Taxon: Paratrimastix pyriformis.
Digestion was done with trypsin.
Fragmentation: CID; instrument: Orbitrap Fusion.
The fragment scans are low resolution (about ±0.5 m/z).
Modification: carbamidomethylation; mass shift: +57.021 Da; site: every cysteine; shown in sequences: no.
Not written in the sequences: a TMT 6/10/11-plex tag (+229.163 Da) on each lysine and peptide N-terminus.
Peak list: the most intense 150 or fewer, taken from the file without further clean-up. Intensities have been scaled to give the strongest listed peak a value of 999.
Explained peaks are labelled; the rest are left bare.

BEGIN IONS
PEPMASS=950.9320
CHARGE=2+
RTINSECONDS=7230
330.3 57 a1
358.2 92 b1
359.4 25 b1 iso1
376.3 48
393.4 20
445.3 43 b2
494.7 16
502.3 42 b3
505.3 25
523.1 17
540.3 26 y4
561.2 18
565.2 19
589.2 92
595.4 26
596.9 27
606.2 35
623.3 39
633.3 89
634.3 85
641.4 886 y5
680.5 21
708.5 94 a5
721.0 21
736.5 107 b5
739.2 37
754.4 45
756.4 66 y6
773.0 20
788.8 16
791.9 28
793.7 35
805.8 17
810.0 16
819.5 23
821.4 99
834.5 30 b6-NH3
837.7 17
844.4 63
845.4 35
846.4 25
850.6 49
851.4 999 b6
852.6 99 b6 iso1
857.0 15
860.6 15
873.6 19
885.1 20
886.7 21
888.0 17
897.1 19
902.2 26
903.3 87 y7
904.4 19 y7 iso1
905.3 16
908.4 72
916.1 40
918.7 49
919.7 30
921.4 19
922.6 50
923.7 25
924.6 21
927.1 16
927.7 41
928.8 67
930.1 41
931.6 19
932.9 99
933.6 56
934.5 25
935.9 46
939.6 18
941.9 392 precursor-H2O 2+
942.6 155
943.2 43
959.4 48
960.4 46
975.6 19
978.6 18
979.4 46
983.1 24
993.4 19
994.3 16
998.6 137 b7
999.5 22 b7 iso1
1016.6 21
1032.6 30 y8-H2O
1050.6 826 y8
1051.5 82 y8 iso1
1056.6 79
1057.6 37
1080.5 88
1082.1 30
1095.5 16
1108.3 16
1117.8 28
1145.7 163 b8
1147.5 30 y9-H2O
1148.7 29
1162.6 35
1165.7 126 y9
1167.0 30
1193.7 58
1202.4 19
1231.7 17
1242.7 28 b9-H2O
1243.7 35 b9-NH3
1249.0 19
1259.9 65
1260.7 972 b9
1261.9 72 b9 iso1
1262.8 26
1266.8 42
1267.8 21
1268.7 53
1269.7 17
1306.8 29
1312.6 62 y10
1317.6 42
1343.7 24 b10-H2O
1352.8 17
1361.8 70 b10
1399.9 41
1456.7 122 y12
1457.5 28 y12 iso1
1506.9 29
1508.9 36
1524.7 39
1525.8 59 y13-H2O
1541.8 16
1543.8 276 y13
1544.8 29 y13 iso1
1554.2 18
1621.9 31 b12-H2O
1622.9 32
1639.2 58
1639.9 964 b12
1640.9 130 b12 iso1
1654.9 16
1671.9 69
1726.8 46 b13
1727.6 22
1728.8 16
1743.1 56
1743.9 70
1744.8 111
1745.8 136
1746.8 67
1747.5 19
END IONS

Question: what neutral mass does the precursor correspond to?
Applying (m/z − 1.00728) × 2 yields 1899.849 Da.

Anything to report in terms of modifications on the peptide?
Nope.

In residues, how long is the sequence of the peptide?
Residues: 14.

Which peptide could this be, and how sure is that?
QSGSFDFFDTYDSR
Est. probability: 99%